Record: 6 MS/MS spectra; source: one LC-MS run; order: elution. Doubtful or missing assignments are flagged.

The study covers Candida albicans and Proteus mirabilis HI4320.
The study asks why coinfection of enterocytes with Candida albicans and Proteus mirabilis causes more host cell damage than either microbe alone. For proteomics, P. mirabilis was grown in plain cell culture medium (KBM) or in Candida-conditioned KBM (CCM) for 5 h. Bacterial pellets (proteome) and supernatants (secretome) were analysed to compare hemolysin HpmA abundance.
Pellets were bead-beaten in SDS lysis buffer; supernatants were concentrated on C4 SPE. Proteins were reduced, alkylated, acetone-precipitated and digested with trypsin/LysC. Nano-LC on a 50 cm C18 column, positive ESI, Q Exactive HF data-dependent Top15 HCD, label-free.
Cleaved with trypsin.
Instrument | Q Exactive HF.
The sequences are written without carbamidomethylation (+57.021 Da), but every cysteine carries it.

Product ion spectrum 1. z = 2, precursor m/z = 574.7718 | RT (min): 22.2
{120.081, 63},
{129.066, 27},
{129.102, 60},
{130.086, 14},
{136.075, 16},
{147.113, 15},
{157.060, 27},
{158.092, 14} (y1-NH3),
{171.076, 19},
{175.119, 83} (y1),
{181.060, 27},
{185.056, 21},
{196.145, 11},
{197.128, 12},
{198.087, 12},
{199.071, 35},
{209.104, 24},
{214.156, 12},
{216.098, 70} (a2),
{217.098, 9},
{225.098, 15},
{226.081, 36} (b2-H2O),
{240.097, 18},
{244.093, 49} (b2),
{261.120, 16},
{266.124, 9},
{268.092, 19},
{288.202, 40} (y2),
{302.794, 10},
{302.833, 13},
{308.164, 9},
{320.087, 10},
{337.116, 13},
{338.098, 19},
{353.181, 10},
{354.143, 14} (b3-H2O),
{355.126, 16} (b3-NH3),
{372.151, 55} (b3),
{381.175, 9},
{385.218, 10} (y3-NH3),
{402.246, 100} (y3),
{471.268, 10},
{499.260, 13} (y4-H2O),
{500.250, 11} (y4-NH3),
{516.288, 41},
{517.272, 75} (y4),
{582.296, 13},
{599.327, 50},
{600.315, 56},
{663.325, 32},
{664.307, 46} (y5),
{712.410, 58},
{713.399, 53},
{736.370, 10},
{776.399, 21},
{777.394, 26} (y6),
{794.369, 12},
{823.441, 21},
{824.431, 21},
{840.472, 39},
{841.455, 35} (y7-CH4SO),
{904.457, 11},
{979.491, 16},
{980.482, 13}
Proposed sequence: NEQLM(ox)N(deam)NIR
Reliability: 0.85
Next best: NEQLM(ox)NN(deam)IR (confidence 0.10)
Formula: C45H77N15O18S | Taxon: Proteus mirabilis

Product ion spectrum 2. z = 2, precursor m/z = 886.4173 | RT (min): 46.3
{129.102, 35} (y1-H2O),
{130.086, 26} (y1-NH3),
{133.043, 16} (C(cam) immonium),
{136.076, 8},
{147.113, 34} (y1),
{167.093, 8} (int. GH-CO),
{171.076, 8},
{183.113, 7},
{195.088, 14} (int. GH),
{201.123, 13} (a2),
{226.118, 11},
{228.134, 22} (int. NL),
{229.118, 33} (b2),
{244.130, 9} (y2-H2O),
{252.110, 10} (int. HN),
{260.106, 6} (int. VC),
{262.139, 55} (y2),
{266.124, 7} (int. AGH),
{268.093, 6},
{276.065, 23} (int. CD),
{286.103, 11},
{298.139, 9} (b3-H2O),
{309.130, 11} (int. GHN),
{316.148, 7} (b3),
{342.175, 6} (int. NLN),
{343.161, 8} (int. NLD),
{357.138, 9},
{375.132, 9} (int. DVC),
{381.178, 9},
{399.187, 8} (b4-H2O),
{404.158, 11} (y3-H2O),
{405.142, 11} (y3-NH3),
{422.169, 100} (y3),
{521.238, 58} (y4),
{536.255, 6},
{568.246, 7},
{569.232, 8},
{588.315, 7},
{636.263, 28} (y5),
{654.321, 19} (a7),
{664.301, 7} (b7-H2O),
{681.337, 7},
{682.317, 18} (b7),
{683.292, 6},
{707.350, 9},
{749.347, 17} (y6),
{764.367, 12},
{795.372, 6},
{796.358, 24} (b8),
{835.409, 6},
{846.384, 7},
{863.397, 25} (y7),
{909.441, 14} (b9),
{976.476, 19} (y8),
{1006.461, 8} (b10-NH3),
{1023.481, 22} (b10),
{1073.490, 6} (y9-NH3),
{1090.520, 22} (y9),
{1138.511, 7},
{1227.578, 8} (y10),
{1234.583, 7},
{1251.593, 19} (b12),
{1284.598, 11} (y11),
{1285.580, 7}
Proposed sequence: IN(deam)STAGHNLNLDVCDK
Reliability: 0.95
Next best: none found
Formula: C72H118N22O28S | Taxon: Proteus mirabilis

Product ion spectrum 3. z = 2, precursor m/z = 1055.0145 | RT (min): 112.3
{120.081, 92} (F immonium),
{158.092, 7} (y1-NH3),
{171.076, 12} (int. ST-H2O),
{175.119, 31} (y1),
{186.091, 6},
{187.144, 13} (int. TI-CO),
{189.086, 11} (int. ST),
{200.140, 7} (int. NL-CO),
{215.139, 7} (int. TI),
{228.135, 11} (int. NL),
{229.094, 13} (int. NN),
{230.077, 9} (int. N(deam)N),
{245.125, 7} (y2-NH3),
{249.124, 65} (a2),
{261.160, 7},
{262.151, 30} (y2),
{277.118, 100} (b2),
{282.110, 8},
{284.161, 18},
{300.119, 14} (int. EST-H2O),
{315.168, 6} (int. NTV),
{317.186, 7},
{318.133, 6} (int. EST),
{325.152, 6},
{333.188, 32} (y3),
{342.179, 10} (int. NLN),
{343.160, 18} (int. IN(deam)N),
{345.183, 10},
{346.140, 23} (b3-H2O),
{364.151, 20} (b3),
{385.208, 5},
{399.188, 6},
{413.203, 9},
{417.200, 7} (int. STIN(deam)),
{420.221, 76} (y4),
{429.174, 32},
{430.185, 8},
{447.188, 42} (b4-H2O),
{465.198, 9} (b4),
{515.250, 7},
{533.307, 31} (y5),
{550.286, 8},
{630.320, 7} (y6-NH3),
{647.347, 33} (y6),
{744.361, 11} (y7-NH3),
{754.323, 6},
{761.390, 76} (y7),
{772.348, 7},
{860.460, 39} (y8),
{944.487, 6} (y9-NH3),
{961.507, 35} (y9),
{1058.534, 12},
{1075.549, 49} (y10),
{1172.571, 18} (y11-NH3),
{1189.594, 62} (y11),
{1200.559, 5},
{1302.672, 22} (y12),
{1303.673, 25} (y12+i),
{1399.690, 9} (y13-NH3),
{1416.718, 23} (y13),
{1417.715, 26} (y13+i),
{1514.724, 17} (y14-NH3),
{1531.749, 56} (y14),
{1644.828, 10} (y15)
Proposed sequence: FESTIN(deam)NLNNTVNNLSASR
Reliability: 0.85
Next best: FESTINN(deam)LNNTVNNLSASR (confidence 0.15)
Formula: C87H141N27O34

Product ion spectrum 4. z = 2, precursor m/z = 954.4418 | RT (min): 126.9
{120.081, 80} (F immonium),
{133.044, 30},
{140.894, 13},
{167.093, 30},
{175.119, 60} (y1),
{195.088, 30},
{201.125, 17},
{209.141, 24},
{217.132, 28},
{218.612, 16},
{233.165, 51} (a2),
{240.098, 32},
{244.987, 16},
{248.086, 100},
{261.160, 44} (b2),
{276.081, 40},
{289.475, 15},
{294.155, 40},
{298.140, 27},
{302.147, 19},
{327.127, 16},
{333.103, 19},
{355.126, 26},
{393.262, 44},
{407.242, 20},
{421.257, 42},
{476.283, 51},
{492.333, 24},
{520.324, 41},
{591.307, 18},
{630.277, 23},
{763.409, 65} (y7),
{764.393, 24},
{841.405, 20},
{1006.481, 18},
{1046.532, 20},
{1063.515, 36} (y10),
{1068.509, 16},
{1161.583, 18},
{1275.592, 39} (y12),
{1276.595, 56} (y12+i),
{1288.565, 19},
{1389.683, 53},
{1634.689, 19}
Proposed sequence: FIEQDPDGQN(deam)GLEAAFR
Reliability: 0.90
Next best: none found
Formula: C83H122N22O30 | Taxon: Proteus mirabilis

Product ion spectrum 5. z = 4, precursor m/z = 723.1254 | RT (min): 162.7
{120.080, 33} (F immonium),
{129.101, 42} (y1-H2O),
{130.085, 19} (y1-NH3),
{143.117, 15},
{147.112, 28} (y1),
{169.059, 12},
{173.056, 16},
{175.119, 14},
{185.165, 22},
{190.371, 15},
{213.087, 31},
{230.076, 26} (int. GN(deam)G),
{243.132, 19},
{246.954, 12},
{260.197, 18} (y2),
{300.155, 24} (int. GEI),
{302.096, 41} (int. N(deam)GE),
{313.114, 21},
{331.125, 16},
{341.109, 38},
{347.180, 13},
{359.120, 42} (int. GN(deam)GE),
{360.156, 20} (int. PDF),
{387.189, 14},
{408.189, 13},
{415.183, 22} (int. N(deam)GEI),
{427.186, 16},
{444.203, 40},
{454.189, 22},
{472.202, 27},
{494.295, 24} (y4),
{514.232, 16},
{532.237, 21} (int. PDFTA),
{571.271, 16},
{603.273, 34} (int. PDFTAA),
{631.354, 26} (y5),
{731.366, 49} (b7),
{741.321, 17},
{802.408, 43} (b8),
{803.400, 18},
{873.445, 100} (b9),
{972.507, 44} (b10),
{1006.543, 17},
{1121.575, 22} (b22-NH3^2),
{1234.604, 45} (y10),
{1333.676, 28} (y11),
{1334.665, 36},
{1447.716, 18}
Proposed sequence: KAPDFTAAAVLGN(deam)GEIVNDFNLHSFIK
Reliability: 0.60
Next best: KAPDFTAAAVLGNGEIVNDFN(deam)LHSFIK (confidence 0.25)
Taxon: Proteus mirabilis

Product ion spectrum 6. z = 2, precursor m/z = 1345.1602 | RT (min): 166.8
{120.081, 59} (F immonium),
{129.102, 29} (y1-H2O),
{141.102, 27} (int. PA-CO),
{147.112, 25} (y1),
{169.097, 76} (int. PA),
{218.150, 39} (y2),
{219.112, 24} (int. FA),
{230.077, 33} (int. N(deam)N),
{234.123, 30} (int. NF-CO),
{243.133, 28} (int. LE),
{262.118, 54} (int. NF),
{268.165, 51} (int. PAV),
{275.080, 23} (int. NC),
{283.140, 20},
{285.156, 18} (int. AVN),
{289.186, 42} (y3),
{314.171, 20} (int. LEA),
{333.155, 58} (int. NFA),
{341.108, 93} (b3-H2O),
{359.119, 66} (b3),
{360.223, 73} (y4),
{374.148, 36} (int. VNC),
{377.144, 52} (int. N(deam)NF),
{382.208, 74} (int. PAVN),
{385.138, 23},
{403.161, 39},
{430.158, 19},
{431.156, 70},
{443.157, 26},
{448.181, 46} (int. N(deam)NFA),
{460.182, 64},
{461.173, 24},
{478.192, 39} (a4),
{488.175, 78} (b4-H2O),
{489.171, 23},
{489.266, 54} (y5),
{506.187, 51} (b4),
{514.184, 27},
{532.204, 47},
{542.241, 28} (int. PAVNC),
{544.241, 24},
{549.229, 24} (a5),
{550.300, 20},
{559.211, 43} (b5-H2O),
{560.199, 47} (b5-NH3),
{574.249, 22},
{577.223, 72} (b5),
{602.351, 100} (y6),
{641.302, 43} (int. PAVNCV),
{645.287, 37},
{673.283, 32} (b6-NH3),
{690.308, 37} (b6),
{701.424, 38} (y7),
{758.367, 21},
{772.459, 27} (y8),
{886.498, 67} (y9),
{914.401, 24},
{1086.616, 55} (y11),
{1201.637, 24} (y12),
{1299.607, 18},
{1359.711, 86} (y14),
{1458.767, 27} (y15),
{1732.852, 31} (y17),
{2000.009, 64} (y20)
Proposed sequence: EN(deam)NFALPAVNCVGTDSINAVLEAAAK
Reliability: 0.60
Next best: ENN(deam)FALPAVNCVGTDSINAVLEAAAK (confidence 0.40)
Taxon: Proteus mirabilis